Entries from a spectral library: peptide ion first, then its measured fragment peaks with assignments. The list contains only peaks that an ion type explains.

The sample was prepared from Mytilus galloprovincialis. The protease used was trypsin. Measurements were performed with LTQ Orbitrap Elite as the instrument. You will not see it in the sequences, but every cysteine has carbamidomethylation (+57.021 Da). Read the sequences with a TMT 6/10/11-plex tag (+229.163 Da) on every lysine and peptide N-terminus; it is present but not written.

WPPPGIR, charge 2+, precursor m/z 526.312
(175.118, 0.21) y1
(230.168, 0.90) intact tag
(349.184, 0.05) internal PPPG
(388.252, 0.25) a1
(416.246, 0.34) b1
(425.248, 0.06) y4-NH3
(442.274, 0.08) y4
(513.298, 0.04) b2
(522.300, 0.15) y5-NH3
(539.325, 0.15) y5
(619.350, 0.23) y6-NH3
(636.378, 1.00) y6
(764.424, 0.06) b5
(1051.619, 0.55) p
Estimated probability: 0.99